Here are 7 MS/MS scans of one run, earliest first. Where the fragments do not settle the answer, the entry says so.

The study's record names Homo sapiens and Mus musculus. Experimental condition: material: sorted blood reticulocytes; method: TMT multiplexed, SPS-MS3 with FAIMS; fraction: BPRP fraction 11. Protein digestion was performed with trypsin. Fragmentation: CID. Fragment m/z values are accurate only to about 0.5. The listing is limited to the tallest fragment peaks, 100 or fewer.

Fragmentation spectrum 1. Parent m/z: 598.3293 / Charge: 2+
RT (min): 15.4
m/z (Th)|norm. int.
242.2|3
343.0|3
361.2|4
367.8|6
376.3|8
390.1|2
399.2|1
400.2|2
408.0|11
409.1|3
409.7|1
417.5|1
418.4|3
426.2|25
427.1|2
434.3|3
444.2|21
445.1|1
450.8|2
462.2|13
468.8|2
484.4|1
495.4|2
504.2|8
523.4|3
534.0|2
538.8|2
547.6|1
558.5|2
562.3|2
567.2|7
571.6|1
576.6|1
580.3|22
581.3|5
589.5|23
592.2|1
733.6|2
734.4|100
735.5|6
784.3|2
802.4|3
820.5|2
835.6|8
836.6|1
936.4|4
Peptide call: TSATTPNFK(tmt)
Confidence in the match: 99%
Competing matches: none in contention
Annotated peaks:
242.2: b3-H2O
361.2: b4
367.8: y4^2+
376.3: y1
418.4: y5^2+
434.3: a5
444.2: b5-H2O
445.1: b5-H2O iso1
462.2: b5
495.4: y7-H2O^2+
504.2: y7^2+
523.4: y2
589.5: p-H2O^2+
734.4: y4
735.5: y4 iso1
802.4: b8-H2O
820.5: b8
835.6: y5
836.6: y5 iso1
936.4: y6

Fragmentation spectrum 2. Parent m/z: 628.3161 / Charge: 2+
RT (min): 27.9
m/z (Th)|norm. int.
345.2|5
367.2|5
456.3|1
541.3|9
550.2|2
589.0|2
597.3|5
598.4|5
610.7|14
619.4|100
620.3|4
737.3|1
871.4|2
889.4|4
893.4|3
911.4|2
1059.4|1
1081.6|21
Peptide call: no peptide assigned

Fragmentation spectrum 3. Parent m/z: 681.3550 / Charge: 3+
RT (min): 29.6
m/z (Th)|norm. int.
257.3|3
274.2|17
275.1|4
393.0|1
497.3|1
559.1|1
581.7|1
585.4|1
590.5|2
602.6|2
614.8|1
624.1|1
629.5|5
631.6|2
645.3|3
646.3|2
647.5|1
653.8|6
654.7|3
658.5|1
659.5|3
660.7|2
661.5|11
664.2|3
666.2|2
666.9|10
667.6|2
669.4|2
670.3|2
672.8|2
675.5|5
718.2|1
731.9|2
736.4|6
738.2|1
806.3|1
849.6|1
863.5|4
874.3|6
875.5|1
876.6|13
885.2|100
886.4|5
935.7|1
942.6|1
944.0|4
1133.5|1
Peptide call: (tmt)-YTLETRPNQEGIDVR, carrying a sodium ion in place of a proton (+21.982 Da) at an undetermined site
Confidence in the match: 90%
Competing matches: none in contention
Annotated peaks:
257.3: y2-NH3
274.2: y2
653.8: y11^2+
666.9: b9^2+
675.5: p-H2O^3+
736.4: b4
885.2: b13^2+

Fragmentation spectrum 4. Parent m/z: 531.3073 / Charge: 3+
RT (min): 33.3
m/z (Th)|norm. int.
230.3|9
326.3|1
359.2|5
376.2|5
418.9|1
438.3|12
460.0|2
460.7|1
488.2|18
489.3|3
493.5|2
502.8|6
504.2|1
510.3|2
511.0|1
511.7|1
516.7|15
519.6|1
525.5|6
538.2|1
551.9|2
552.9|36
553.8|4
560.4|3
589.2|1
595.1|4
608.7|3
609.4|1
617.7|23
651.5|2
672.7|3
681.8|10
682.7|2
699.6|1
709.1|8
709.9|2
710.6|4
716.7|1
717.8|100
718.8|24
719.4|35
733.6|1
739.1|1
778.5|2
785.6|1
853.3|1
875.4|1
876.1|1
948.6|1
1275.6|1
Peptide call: unidentified

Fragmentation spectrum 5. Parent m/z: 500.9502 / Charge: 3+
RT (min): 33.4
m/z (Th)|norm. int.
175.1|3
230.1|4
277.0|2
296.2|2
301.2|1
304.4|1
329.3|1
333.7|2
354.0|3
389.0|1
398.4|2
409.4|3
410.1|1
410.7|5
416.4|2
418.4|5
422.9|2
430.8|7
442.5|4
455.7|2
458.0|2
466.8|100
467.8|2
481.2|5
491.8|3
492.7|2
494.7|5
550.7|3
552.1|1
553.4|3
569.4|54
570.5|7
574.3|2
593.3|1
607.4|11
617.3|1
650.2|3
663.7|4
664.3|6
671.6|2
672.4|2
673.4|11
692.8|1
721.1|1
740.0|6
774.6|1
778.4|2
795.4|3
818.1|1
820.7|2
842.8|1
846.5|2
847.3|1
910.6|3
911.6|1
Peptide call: (tmt)-VSHIEDPALIR and a sodium ion in place of a proton (+21.982 Da), position not fixed by the fragments
Confidence in the match: 90%
Competing matches: none in contention
Annotated peaks:
175.1: y1
333.7: b4^2+
354.0: y6^2+
416.4: b2
418.4: y7^2+
466.8: b6^2+
550.7: b8^2+
553.4: b3
569.4: y5
570.5: y5 iso1
607.4: b9^2+
795.4: b5

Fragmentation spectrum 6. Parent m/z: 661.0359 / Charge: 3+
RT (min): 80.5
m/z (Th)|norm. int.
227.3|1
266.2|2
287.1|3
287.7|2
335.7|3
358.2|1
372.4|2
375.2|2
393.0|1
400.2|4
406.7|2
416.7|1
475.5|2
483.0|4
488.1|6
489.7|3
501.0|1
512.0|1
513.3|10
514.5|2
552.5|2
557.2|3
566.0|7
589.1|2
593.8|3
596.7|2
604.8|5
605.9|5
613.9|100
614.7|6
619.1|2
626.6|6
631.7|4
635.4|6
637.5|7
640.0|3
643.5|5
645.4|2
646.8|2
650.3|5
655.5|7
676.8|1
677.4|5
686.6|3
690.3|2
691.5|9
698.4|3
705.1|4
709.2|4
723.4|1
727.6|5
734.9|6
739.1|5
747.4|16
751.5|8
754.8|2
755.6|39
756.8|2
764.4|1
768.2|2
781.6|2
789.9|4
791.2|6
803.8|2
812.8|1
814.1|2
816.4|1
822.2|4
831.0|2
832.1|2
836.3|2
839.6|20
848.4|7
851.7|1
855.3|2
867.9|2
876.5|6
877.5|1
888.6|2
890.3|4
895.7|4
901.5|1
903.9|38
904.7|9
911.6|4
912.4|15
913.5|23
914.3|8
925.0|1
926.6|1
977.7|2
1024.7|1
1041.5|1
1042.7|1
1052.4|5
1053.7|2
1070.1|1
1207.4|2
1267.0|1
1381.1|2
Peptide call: unidentified

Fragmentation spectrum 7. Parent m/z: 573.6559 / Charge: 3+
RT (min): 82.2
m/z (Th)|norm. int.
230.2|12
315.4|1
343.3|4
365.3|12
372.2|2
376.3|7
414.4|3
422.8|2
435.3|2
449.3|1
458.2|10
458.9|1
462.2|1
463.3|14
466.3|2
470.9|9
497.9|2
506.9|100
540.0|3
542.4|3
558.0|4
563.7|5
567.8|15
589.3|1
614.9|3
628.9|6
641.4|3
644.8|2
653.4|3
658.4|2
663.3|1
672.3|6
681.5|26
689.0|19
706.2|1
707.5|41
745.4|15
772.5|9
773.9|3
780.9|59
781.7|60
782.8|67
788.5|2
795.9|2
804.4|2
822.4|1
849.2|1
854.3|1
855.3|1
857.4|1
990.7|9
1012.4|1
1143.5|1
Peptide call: (tmt)-LAQVFSDMISK(tmt) with a sodium ion in place of a proton (+21.982 Da); the site is not settled
Confidence in the match: 90%
Competing matches: none in contention
Annotated peaks:
343.3: b1
376.3: y1
463.3: y2
506.9: b7^2+
540.0: y7^2+
542.4: b3
567.8: p-H2O^3+
628.9: b9^2+
641.4: b4
653.4: y9^2+
672.3: b10^2+
689.0: y10^2+
707.5: y4
788.5: b5